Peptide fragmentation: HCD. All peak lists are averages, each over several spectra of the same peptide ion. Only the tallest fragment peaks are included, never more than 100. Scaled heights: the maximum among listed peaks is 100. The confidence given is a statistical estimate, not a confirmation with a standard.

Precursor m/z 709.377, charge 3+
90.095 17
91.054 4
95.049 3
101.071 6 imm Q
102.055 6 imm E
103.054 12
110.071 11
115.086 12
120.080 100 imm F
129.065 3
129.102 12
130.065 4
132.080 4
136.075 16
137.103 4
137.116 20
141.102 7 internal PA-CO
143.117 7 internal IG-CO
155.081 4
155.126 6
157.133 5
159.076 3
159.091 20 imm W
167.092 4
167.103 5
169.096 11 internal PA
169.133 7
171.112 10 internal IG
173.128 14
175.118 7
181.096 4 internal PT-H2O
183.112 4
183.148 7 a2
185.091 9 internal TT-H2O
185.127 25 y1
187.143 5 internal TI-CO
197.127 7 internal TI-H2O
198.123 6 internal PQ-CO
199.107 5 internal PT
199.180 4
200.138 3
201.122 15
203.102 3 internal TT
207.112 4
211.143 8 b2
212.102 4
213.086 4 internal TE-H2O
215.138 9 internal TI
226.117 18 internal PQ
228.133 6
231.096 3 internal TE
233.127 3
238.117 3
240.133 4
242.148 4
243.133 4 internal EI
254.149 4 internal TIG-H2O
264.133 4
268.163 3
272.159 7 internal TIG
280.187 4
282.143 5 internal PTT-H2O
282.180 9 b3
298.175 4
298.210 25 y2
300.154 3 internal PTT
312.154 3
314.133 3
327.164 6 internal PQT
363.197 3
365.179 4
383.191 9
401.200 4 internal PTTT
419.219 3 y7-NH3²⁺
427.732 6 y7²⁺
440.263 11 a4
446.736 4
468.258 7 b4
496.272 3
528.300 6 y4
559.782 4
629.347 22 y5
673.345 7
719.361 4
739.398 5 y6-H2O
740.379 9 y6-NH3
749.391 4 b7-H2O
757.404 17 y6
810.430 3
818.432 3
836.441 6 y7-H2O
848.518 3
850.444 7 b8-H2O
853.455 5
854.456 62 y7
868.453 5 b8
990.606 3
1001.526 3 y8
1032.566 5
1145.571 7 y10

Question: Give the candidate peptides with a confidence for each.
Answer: LPAWPTTTIGSFPQTTEIR[Label:13C(6)15N(4)], 0.99

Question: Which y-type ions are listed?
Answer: y1, y2, y4, y5, y6, y7, y8 and y10.

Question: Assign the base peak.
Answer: Identity of m/z 120.080: imm F - the immonium ion of phenylalanine.

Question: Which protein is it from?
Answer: 5-methyltetrahydropteroyltriglutamate--homocysteine methyltransferase (metE, P25665), residues 423 to 441.